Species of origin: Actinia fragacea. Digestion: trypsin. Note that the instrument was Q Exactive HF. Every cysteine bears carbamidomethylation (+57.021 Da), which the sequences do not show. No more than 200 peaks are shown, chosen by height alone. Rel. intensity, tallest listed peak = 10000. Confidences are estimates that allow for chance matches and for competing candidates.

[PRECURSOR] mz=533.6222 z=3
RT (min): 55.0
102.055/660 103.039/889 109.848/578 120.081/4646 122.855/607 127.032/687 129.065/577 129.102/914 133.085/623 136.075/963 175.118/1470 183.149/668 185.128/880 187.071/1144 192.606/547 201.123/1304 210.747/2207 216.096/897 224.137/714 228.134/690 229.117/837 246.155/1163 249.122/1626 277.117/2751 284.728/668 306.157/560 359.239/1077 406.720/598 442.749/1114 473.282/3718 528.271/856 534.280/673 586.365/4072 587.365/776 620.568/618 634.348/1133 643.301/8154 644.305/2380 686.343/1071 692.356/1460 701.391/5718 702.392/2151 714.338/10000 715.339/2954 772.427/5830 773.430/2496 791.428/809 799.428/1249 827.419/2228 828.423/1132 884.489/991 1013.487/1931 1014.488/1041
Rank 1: RELEDALADLNIAR
Match confidence: 99%
Molecular formula: C67H115N21O24 | Monoisotopic mass: 1597.8424 Da | Mass error: +1.5 ppm | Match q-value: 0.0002 | Precursor neutral mass: 1597.845 Da | Order not fixed by the main ion series: R1-E4
Explained peaks:
imm. E: 102.055
y1+: 175.118
internal-AL: 185.128
internal-DA: 187.071
internal-DL-CO: 201.123
internal-LN: 228.134
internal-DL: 229.117
y2+: 246.155
y3+: 359.239
y4+: 473.282
b4+: 528.271
y5+: 586.365
y5+ 13C: 587.365
b5+: 643.301
b5+ 13C: 644.305
a6+: 686.343
y6+: 701.391
y6+ 13C: 702.392
b6+: 714.338
b6+ 13C: 715.339
y7+: 772.427
y7+ 13C: 773.430
a7+: 799.428
b7+: 827.419
b7+ 13C: 828.423
b9+: 1013.487
b9+ 13C: 1014.488